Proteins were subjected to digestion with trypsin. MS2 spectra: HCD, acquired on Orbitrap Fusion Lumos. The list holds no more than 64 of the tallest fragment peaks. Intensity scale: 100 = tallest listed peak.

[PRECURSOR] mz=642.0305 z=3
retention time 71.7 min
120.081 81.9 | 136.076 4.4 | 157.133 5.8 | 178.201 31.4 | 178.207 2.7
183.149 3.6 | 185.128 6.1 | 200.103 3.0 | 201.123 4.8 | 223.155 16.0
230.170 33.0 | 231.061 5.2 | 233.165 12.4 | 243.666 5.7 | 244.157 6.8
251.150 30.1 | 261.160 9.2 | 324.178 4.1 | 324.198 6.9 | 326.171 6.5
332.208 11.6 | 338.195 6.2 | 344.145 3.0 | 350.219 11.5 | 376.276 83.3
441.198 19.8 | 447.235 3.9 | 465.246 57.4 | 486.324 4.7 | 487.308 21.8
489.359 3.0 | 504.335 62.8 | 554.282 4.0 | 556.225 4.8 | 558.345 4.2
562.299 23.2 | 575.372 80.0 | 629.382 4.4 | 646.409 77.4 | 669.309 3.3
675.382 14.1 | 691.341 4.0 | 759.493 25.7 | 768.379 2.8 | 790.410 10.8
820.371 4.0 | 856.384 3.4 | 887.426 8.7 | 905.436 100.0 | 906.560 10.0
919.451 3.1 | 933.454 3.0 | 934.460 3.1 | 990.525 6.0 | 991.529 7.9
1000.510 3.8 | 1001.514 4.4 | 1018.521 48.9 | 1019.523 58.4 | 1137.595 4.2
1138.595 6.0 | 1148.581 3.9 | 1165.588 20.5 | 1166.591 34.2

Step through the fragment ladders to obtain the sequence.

The uncharged mass of the precursor at m/z 642.0305 (3+) is 1923.070 Da.

y ions in order from the C-terminus, measured from water plus a proton (19.018):
y1 376.276: +357.258 = K(+229.16)
y2 504.335: +128.059 = Q
y3 575.372: +71.037 = A
y4 646.409: +71.037 = A
y5 759.493: +113.084 = L/I
y6 906.560: +147.067 = F
Subtract the last y ion from the whole peptide (MH+): 1017.52 = a gap, not read here

b series (read from the N-terminus; start 1.007, a proton):
b2 251.150: +250.143 = maybe H + L/I; order not shown
b3 350.219: +99.069 = V
b4 465.246: +115.027 = D
b5 562.299: +97.053 = P
b6 675.382: +113.083 = L/I
b7 790.410: +115.028 = D
b8 905.436: +115.026 = D
b9 1018.521: +113.085 = L/I
b10 1165.588: +147.067 = F

Combined: <gap 250.143>VDPLDDLFLAAQK[TMT6plex]. These steps give only the mass of each gap. L = Leu or Ile.

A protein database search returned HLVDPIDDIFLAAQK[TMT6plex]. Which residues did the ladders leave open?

- HL: calculated 250.143, observed 250.143
The whole peptide comes to 1923.067 Da, against 1923.070 measured.

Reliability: secure
Annotation: y1 at 376.276 | y2 at 504.335 | y3 at 575.372 | y4 at 646.409 | y5 at 759.493 | y6 at 906.560 | b2 at 251.150 | b3 at 350.219 | b4 at 465.246 | b5 at 562.299 | b6 at 675.382 | b6++ at 338.195 | b7 at 790.410 | b8 at 905.436 | b9 at 1018.521 | b10 at 1165.588 | y2-H2O at 486.324 | y2-NH3 at 487.308 | y2-NH3++ at 244.157 | y3-NH3 at 558.345 | y4-NH3 at 629.382 | b3-H2O at 332.208 | b4-H2O at 447.235 | b8-H2O at 887.426 | b9-H2O at 1000.510 | a2 at 223.155 | a9 at 990.525 | a10 at 1137.595 | LA-CO internal at 157.133 | LA internal at 185.128 | AQ internal at 200.103 | DD internal at 231.061 | IF-CO internal at 233.165 | IF internal at 261.160 | DPI internal at 326.171 | IDD internal at 344.145 | DPID internal at 441.198 | PIDDI internal at 554.282 | imm(F) at 120.081 | intact tag at 230.170 | b9-H2O isotope at 1001.514 | b9 isotope at 1019.523